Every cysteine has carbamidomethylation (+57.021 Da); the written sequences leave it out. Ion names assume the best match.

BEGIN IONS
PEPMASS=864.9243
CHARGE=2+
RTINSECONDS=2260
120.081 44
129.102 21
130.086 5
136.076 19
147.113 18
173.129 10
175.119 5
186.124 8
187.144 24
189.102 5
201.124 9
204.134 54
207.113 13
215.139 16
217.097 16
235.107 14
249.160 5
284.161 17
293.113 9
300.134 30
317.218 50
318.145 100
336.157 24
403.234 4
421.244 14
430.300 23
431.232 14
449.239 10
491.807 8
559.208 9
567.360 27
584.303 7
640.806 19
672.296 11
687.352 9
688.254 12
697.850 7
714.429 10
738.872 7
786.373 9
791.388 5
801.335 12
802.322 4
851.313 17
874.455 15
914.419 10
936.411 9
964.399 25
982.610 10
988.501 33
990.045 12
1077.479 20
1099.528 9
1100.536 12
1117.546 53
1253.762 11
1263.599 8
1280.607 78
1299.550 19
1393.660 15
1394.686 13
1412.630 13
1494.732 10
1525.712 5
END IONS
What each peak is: y1 +K at 147.113; y2 +G at 204.134; y3 +L at 317.218; y4 +I at 430.300; y5 +H at 567.360; y6 +F at 714.429; y7 +C at 874.455; y8 +N at 988.501; y9 +E at 1117.546; y10 +Y at 1280.607; y10(2+) at 640.806; y12 +TL at 1494.732; y13(2+) +S at 791.388; b2 +FS at 235.107; b3 +T at 336.157; b4 +L at 449.239; b10 at 1299.550; b11 +I at 1412.630; b12 +L at 1525.712; y1-H2O at 129.102; y1-NH3 at 130.086; y2-H2O at 186.124; y9-H2O at 1099.528; y12-H2O(2+) at 738.872; b2-H2O at 217.097; b3-H2O at 318.145; b4-H2O at 431.232; a2 at 207.113; a4 at 421.244; int(TL-CO) at 187.144; int(TL) at 215.139; int(YE) at 293.113; int(NCFH) at 559.208; immonium F at 120.081; immonium Y at 136.076; y9-H2O 13C at 1100.536
Ranking:
- FSTLYENCFHILGK 99%
Formula: C80H117N19O22S; Monoisotopic mass: 1727.8341 Da; Precursor mass error: -0.0 ppm; Share of listed intensity explained: 72%; Measured neutral mass: 1727.834 Da; Order not fixed by the main ion series: none

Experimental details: Source species: Homo sapiens. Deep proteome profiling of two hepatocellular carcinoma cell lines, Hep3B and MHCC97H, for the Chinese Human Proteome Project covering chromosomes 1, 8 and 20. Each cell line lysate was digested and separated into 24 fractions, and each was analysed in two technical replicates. Conditions of this sample: run type: fraction series; strain: Hep3B; material: cells; health: hepatocellular carcinoma; method: Q Exactive, data-dependent LC-MS/MS; fraction: fraction 15. How were the ions fragmented? By HCD.